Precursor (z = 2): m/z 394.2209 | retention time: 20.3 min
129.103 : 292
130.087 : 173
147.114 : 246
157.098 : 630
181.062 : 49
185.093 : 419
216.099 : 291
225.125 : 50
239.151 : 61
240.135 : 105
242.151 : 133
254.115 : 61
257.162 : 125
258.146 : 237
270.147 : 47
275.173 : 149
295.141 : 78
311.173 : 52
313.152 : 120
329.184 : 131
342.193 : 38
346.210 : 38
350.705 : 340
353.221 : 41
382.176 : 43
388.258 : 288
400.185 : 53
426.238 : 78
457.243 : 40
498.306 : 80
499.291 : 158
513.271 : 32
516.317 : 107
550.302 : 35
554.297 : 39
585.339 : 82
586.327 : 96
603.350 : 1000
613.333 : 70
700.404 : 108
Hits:
- SPSQLQK (prob. 0.99)
Elemental formula: C33H58N10O12; Theoretical neutral mass: 786.4236 Da; Matched intensity: 92%; Backbone bonds with an ion: 6 of 6; Taxon: Homo sapiens; Neutral mass: 786.427 Da; Residues whose order the peaks leave open: none
Annotation: {"147.11": "y1", "275.17": "y2", "388.26": "y3", "516.32": "y4", "603.35": "y5", "700.40": "y6", "350.71": "y6++", "185.09": "b2", "400.19": "b4", "513.27": "b5", "129.10": "y1-H2O", "130.09": "y1-NH3", "257.16": "y2-H2O", "258.15": "y2-NH3", "498.31": "y4-H2O", "499.29": "y4-NH3", "585.34": "y5-H2O", "586.33": "y5-NH3", "342.19": "y6-NH3++", "254.12": "b3-H2O", "382.18": "b4-H2O", "157.10": "a2", "216.10": "internal-SQ", "242.15": "internal-QL", "295.14": "internal-PSQ-H2O", "311.17": "internal-SQL-H2O", "313.15": "internal-PSQ", "329.18": "internal-SQL", "426.24": "internal-PSQL", "457.24": "internal-SQLQ", "554.30": "internal-PSQLQ"}

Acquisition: Organism(s): Homo sapiens. Ion dissociation was performed by HCD.